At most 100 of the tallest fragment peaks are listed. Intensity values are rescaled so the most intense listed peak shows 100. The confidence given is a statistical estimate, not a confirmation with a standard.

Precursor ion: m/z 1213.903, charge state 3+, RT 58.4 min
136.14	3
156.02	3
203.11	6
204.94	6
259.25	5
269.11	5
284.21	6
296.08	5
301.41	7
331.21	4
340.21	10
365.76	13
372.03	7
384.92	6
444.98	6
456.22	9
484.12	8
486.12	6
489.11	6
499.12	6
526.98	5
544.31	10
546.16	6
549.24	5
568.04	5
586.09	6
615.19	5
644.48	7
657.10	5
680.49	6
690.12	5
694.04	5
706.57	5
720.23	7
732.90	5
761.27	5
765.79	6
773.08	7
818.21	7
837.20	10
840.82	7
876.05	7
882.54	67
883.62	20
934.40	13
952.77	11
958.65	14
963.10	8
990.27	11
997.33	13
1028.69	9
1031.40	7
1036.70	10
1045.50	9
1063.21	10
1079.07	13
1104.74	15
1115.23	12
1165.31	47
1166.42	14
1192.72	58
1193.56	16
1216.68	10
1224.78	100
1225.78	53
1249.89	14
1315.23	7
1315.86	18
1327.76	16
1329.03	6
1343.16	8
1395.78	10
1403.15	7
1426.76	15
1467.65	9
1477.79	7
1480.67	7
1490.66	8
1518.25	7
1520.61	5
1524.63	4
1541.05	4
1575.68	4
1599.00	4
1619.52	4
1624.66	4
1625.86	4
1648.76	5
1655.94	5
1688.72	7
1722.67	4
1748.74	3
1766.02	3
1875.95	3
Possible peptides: {"SGNADVYENEIPGGQYTNLHFQAHSM(ox)GLGNKFK": "probable, 90%"}
Modified residues: oxidation on M26
Elemental formula: C159H235N45O52S
Backbone bonds with an ion: 8 of 32
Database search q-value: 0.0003
Measured neutral mass: 3638.687 Da
Peak identities: b5 = 444.98; y9(2+) = 499.12; b6-NH3 = 526.98; b6 = 544.31; b7-NH3 = 690.12; b8-H2O = 818.21; y9 = 997.33; b10 = 1079.07; b32(3+) = 1165.31; b11 = 1192.72; b11 13C = 1193.56; y22(2+) = 1224.78; b27(2+) or y26(2+) = 1467.65; y13 = 1480.67; y29(2+) = 1655.94

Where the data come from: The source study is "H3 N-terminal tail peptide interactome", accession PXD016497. The specimen is from Xenopus laevis. Experimental condition: material: egg extract; extract: biotinylated H3.3 N-terminal tail peptide pull-down, streptavidin beads. Proteins were subjected to digestion with trypsin. The instrument in this experiment was Orbitrap Fusion; ions were fragmented by HCD. Low-resolution MS/MS; allow 0.5 m/z on fragment masses.